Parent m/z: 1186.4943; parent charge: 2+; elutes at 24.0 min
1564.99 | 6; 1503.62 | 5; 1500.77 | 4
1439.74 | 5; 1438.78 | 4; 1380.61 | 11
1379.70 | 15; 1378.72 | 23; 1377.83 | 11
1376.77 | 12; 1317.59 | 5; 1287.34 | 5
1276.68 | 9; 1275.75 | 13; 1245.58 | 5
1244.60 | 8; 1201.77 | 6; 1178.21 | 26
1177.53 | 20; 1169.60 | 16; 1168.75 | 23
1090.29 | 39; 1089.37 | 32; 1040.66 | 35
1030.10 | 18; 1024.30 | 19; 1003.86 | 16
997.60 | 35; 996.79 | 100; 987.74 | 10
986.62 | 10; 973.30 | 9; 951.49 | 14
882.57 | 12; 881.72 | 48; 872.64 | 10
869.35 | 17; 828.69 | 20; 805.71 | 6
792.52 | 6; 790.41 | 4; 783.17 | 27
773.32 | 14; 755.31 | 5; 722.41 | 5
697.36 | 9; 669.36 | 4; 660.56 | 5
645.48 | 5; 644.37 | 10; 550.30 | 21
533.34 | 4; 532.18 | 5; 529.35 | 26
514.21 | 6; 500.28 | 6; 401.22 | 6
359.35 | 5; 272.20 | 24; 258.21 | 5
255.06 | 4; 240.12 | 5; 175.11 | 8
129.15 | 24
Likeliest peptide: YEKEFGDGSDENEVEDQEPR [99%]
Mods: none
Chemical formula: C98H142N26O43
Error: +0.7 ppm
Intensity explained: 26%
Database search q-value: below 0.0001
Organism: Mus musculus
Neutral mass: 2370.974 Da
Peak annotations: 175.11 (y1); 272.20 (y2); 401.22 (y3); 529.35 (y4); 532.18 (b4-H2O); 550.30 (b4); 644.37 (y5); 645.48 (y5 13C); 669.36 (a5); 697.36 (b5); 755.31 (y6-H2O); 773.32 (y6); 869.35 (b7); 986.62 (b17^2); 1040.66 (y18^2); 1177.53 (precursor-H2O^2); 1244.60 (y10); 1245.58 (y10 13C); 1500.77 (b13); 1503.62 (y13)

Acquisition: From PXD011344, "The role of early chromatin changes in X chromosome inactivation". The sample analysed here came from Mus musculus. Recorded for this sample: strain: TX1072 female embryonic stem cell line or derived clone; material: embryonic stem cell nuclear extract; extract: anti-FLAG immunoprecipitation, on-bead digest. Enzymatic digestion was performed using trypsin. Data were collected with HCD fragmentation on Orbitrap Fusion. The fragment scans are low resolution (about ±0.5 m/z).